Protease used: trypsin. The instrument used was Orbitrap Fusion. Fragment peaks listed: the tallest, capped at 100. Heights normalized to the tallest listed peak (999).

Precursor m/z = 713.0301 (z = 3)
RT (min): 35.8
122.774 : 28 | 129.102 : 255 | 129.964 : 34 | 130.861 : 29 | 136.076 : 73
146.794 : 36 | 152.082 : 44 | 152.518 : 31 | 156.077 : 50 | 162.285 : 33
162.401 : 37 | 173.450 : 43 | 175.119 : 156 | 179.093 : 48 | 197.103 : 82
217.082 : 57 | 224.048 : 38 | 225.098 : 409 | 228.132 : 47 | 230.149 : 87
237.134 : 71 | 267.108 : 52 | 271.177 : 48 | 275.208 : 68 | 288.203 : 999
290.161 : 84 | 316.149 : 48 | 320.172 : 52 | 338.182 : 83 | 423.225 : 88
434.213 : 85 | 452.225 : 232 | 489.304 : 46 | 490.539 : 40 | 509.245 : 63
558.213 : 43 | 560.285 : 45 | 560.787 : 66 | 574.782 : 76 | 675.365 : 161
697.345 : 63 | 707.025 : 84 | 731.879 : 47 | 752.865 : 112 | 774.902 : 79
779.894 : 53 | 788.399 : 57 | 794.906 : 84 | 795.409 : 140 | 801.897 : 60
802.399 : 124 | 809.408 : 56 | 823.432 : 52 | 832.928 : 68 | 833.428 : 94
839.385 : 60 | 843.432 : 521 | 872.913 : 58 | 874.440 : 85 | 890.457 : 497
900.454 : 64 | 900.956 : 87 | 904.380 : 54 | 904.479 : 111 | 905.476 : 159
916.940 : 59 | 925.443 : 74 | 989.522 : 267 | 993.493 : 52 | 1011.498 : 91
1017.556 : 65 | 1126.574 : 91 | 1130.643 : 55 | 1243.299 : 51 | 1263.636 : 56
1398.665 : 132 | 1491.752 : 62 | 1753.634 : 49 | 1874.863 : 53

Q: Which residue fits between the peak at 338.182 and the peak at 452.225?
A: Gap: 114.043 | Match: asparagine (N) | Residue mass: 114.043

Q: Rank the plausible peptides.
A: HSLNPPVEHHVGWIMDIR
Confidence: 0.99

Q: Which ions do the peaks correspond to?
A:
- y1, 175.119
- a2, 197.103
- b2, 225.098
- int(LN), 228.132
- int(HV), 237.134
- int(EH), 267.108
- y2-NH3, 271.177
- y2, 288.203
- b3-H2O, 320.172
- b3, 338.182
- int(PPVE), 423.225
- b4-H2O, 434.213
- b4, 452.225
- int(PPVEH), 560.285
- b10²⁺, 574.782
- int(PPVEHH), 697.345
- p-H2O³⁺, 707.025
- y13²⁺, 794.906
- y13²⁺ M+1, 795.409
- y6, 833.428
- y14²⁺, 843.432
- b8, 874.440
- y7, 890.457
- y15²⁺, 900.454
- y15²⁺ M+1, 900.956
- b16²⁺, 925.443
- y8, 989.522
- b9-H2O, 993.493
- b9, 1011.498
- y9, 1126.574
- y10, 1263.636
- y12, 1491.752

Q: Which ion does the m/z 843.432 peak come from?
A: The ion at m/z 843.432 is y14²⁺, corresponding to the last 14 residues (PPVEHHVGWIMDIR), charge 2+.

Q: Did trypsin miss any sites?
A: No missed sites.